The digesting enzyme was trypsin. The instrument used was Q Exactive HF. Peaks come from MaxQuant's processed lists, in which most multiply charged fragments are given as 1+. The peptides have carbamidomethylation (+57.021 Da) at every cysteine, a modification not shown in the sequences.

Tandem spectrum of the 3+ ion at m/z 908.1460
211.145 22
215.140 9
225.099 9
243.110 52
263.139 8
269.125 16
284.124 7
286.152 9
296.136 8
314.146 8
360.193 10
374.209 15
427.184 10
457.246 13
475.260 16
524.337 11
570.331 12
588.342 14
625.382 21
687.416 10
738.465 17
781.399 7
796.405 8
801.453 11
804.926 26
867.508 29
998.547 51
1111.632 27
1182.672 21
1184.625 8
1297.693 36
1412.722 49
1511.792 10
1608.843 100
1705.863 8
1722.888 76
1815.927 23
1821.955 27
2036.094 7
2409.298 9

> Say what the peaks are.
211.145 = internal PL, 215.140 = internal TL, 225.099 = b3-H2O, 243.110 = b3, 286.152 = a4, 296.136 = b4-H2O, 314.146 = b4, 374.209 = internal PLY, 427.184 = internal PVDD, 475.260 = internal PLYT, 524.337 = y4, 588.342 = internal PLYTL, 625.382 = y5, 738.465 = y6, 796.405 = y14-NH3²⁺, 804.926 = y14²⁺, 867.508 = y7, 998.547 = y8, 1111.632 = y9, 1182.672 = y10, 1297.693 = y11, 1412.722 = y12, 1511.792 = y13, 1608.843 = y14, 1705.863 = y15-NH3, 1722.888 = y15, 1821.955 = y16, 2036.094 = y18, 2409.298 = y21

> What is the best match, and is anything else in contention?
ANGAPLYTLVNPVDDALMEITHVLR
How sure: confident, 99%